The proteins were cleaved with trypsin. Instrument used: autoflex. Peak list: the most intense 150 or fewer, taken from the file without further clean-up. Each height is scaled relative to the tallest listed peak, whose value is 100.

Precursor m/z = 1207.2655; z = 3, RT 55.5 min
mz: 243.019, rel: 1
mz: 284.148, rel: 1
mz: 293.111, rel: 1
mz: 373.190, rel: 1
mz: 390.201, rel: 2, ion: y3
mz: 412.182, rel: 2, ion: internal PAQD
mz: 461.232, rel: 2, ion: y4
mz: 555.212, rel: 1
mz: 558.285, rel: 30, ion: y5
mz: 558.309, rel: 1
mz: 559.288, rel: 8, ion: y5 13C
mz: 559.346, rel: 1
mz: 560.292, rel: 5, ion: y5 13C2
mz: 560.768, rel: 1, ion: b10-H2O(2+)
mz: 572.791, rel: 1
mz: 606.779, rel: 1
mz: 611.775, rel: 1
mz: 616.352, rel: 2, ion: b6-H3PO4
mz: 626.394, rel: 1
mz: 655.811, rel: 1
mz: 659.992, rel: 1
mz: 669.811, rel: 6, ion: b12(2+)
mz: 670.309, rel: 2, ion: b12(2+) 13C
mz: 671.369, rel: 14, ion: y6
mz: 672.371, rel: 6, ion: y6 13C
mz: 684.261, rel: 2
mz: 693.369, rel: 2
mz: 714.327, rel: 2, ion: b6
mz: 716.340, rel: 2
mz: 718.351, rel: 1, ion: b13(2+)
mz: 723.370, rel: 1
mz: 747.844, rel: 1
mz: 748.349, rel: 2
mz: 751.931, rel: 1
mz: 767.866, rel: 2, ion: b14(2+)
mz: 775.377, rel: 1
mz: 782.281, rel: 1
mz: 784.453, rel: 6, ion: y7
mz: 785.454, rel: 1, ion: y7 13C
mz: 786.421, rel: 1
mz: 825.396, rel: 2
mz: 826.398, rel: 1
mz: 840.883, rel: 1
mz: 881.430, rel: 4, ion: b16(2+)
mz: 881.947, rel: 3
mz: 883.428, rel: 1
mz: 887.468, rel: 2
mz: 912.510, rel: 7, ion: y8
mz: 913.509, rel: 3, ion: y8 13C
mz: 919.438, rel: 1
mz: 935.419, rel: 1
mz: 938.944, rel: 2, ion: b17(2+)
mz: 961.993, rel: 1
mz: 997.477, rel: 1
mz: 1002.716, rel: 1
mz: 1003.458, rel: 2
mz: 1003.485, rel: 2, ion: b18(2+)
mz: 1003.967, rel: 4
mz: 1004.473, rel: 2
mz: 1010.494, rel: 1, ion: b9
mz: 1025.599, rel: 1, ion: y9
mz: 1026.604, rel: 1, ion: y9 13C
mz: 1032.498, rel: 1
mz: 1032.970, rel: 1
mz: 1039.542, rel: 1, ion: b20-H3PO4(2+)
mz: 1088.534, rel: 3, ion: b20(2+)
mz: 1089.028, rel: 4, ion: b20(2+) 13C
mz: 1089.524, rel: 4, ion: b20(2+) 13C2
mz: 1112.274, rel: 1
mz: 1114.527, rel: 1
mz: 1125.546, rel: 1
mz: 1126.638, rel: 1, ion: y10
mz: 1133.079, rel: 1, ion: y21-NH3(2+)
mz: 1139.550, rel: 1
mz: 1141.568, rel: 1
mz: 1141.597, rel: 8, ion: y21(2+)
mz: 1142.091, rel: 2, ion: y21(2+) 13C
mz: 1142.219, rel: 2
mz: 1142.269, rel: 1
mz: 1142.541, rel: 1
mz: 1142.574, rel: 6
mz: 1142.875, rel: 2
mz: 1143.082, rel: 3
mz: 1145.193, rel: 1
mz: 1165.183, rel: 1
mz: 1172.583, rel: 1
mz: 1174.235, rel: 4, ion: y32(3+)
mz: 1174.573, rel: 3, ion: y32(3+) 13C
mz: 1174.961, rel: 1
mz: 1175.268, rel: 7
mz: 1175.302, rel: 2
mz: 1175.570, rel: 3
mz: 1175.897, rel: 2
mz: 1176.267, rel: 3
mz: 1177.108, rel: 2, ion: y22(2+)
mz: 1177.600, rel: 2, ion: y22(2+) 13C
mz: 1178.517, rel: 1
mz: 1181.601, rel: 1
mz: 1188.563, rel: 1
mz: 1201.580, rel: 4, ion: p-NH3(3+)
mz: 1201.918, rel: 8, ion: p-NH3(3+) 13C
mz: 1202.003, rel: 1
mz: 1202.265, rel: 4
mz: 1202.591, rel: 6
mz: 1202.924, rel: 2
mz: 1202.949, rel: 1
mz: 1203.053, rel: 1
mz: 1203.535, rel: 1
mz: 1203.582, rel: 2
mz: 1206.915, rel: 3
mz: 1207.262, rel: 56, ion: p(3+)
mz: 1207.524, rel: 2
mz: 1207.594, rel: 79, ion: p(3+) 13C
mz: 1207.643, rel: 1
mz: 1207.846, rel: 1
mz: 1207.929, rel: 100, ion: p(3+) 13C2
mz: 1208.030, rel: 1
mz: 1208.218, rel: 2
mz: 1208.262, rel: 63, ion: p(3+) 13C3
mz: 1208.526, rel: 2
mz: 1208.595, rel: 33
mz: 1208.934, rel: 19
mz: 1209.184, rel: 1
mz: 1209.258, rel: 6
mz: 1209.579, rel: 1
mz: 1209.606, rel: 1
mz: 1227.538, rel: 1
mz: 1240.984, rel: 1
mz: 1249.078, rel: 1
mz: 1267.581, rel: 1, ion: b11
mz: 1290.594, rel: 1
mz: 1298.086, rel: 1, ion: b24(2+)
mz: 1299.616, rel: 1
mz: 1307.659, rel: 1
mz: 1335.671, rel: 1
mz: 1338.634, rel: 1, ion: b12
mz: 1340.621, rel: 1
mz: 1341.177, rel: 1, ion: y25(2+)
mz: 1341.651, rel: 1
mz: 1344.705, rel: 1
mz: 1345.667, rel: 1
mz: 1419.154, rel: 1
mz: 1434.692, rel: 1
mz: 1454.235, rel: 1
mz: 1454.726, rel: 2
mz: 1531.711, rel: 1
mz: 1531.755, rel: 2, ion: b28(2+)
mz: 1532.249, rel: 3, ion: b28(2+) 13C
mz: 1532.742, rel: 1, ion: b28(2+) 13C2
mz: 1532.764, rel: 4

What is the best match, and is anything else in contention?
VPPPRS[+79.9663]PQAQEAPVNIDEGLTGC[+57.0215]TIQLLPAQDK
Match probability: 0.99